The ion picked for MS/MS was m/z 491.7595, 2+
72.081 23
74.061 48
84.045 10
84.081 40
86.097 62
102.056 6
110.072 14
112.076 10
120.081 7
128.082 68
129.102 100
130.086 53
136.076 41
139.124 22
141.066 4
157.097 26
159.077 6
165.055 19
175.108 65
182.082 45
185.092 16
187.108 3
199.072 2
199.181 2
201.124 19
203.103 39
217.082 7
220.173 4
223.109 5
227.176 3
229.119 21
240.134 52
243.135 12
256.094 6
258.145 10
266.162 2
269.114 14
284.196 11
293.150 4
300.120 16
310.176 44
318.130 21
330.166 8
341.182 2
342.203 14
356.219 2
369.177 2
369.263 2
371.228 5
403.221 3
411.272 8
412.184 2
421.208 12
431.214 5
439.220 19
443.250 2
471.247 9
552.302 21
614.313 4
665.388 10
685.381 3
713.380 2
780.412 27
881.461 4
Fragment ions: y1 +Y = 182.08, y2 +K = 310.18, y3 +E = 439.22, y4 +I = 552.30, y5 +I = 665.39, y6 +D = 780.41, y7 +T = 881.46, b2 +TT = 203.10, b3 +D = 318.13, b4 +I = 431.21, y2-NH3 = 293.15, y3-H2O = 421.21, b2-H2O = 185.09, b3-H2O = 300.12, a1 = 74.06, a2 = 175.11, a4 = 403.22, internal TD-H2O = 199.07, internal II-CO = 199.18, internal DI-CO = 201.12, internal TD = 217.08, internal II = 227.18, internal DI = 229.12, internal EK-H2O = 240.13, internal IE = 243.14, internal EK = 258.15, internal TDI = 330.17, internal DII = 342.20, internal IIE = 356.22, internal IEK = 371.23, internal TDII = 443.25, internal DIIE = 471.25, imm. E-H2O = 84.05, imm. K-NH3 = 84.08, imm. L/I = 86.10, imm. E = 102.06, imm. Y = 136.08
Candidates: {"TTDIIEKY": "99%"}
Mods: none; Chemical formula: C44H71N9O16; Theoretical neutral mass: 981.5019 Da; Error: +2.6 ppm; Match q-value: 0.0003

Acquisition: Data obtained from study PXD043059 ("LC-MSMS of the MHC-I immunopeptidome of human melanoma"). The sample originates from Homo sapiens. Conditions of this sample: extract: MHC class I immunoprecipitated peptides. The peptides under study were measured in the absence of a protease digestion step. MS used: orbitrap.